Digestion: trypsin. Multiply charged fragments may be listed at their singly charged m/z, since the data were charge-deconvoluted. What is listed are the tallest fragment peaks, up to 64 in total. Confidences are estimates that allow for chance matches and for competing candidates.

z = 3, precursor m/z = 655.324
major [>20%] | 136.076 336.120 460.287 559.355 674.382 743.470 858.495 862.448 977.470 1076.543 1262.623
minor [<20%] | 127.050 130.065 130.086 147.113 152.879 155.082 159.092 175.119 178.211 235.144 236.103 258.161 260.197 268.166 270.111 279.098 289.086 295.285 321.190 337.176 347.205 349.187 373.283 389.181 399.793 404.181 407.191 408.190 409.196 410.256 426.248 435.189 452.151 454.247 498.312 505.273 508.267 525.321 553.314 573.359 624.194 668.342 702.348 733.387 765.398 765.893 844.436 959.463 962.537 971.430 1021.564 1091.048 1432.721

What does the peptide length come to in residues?
The peptide is 18 residues long.

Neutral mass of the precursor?
Take the m/z, subtract 1.00728, multiply what remains by 3, and you get 1962.950 Da.

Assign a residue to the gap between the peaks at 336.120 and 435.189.
Observed 99.069, residue mass 99.068, matched to valine (V).

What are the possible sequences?
#1 GDYVPGIWVDGMDVLATR: 99%

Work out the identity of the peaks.
175.12 is y1 | 347.21 is y3 | 460.29 is y4 | 559.36 is y5 | 674.38 is y6 | 862.45 is y8 | 977.47 is y9 | 1076.54 is y10 | 1262.62 is y11 | 1432.72 is y13 | 765.40 is y14^2 | 336.12 is b3 | 435.19 is b4 | 702.35 is b7 | 258.16 is y2-H2O | 844.44 is y8-H2O | 959.46 is y9-H2O | 407.19 is a4 | 155.08 is internal PG | 268.17 is internal PGI | 279.10 is internal DY | 454.25 is internal PGIW | 553.31 is internal PGIWV | 668.34 is internal PGIWVD | 136.08 is immonium Y | 159.09 is immonium W | 765.89 is y14^2 M+1